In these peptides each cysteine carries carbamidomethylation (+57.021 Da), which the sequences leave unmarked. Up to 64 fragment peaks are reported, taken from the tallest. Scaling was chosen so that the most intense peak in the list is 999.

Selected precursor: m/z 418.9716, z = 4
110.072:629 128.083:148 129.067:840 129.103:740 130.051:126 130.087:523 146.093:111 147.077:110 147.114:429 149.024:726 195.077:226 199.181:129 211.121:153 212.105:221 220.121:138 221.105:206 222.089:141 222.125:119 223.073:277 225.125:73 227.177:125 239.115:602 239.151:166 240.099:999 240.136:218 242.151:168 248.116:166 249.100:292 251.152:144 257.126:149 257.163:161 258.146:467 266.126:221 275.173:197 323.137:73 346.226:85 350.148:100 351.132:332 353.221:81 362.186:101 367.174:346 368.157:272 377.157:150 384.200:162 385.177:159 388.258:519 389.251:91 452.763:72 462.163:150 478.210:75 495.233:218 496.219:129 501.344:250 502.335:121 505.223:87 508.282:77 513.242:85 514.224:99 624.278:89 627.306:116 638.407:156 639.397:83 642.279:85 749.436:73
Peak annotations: H immonium (110.072), y(1)-H2O (129.103), y(1)-NH3 (130.087), y(1) (147.114), internal LL-CO (199.181), internal LL (227.177), b(2)-H2O (239.115), b(2)-NH3 (240.099), internal LQ (242.151), internal HL (251.152), b(2) (257.126), y(2)-H2O (257.163), y(2)-NH3 (258.146), internal QH (266.126), y(2) (275.173), b(3)-H2O (367.174), b(3)-NH3 (368.157), y(3) (388.258), b(4)-H2O (495.233), b(4)-NH3 (496.219), y(4) (501.344), b(4) (513.242), b(5)-NH3 (624.278), y(5) (638.407)
Interpretation: QQQQQQHQ(deam)HLLQK
Estimated probability: 45%
Competing matches: QQQQQQ(deam)HQHLLQK 25%; QQQQQ(deam)QHQHLLQK 15%; QQQQQQHQHLLQK via the M+1 peak 10%
Protein: Tumor protein 63 (TP63, Q9H3D4)
Location: 437-449
Taxon: Homo sapiens

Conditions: Organism: Homo sapiens. Digestion of the proteins employed trypsin. MS2 fragmentation method: HCD.